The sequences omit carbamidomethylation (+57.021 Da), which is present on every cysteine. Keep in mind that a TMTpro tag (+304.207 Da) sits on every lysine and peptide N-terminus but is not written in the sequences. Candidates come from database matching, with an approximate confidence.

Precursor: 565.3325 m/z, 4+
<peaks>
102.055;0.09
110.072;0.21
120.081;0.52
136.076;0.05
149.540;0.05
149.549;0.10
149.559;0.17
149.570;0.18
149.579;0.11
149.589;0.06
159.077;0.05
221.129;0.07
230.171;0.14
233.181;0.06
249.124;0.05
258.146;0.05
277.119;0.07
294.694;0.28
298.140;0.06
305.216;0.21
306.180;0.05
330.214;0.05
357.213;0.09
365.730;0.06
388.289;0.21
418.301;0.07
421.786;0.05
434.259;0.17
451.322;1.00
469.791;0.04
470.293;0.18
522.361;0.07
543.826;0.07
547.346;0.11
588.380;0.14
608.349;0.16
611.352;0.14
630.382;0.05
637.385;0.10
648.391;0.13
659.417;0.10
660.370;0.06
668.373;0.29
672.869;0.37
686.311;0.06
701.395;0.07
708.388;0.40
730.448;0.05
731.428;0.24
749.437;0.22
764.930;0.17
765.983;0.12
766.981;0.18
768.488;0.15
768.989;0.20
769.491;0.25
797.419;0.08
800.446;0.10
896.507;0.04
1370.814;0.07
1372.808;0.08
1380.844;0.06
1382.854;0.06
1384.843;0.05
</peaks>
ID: KSN(deam)FEEALAAHK
P(correct): 98%
Modifications: deamidation on N3
Chemical formula: C83[13C]21H167N19[15N]6O29
Monoisotopic mass: 2257.2888 Da
Precursor error: +5.3 ppm
Backbone bonds with an ion: 9 of 11
Protein: Protein disulfide-isomerase (P4hb, P09103)
Residues: 33-44
Taxon: Mus musculus
Observed mass: 2257.301 Da
Assigned peaks:
ion	m/z
imm. E	102.055
imm. H	110.072
imm. F	120.081
FE-CO internal	249.124
FE internal	277.119
y2++	294.694
intact tag	305.216
y3++	330.214
y4++	365.730
y1	451.322
b3++	470.293
b4++	543.826
y2	588.380
b5++	608.349
y3	659.417
y9++	660.370
b6++	672.869
b7++	708.388
y4	730.448
b8++	764.930
b9++	800.446

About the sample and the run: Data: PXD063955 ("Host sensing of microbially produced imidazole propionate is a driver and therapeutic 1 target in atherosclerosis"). Origin (species): Mus musculus. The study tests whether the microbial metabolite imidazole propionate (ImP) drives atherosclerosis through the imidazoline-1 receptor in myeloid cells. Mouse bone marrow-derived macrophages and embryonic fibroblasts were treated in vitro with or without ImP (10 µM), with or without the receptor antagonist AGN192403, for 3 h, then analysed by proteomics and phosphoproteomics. enzyme=trypsin. Instrument: Orbitrap Fusion (fragmentation by HCD).